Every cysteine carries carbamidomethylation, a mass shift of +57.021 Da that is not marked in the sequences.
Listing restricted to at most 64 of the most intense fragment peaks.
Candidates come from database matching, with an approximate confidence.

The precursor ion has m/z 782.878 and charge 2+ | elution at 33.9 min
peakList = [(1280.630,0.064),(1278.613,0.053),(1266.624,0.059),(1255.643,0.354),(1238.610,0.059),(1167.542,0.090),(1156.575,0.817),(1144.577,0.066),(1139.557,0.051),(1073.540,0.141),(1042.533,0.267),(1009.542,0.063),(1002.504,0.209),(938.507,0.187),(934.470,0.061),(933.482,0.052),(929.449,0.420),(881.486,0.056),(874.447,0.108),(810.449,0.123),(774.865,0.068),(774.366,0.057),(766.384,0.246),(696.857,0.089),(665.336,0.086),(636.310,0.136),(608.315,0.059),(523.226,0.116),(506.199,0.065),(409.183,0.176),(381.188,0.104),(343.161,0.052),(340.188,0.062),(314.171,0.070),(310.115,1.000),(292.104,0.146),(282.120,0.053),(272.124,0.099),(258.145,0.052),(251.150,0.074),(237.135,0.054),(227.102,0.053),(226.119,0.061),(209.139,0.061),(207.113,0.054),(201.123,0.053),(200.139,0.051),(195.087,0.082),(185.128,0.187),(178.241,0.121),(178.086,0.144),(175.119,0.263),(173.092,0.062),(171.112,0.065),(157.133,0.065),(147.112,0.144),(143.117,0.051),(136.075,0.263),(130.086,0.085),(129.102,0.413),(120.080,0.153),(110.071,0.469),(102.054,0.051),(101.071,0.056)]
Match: DGHVNLYTSFNAAR
Probability correct: 99%
PTMs: none
Matched intensity: 62%
Bond coverage: 8 of 13
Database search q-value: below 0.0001
Order taken from the database: D1-G2, S9-A13
Peak identities: Imm-H (110.071) | Imm-F (120.080) | Imm-Y (136.075) | y1+ (175.119) | int GH (195.087) | int HV-CO (209.139) | int HV (237.135) | a3+ (282.120) | b3-H2O+ (292.104) | b3+ (310.115) | a4+ (381.188) | b4+ (409.183) | b5-NH3+ (506.199) | b5+ (523.226) | a6+ (608.315) | b6+ (636.310) | y6+ (665.336) | y12++ (696.857) | y7+ (766.384) | parent-NH3++ (774.366) | parent-NH3++ M+1 (774.865) | y8+ (929.449) | y9+ (1042.533) | y10-NH3+ (1139.557) | y10+ (1156.575) | y11-NH3+ (1238.610) | y11+ (1255.643)

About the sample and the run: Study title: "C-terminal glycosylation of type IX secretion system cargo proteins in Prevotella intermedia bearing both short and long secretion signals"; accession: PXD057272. Origin (species): Prevotella intermedia ATCC 25611 = DSM 20706. Experimental condition: strain: ATCC 25611; medium: brain-heart infusion and tryptic soy broth with hemin, vitamin K and cysteine; time: 24 h growth. Proteolysis was carried out with trypsin. Which instrument? Orbitrap Fusion Lumos.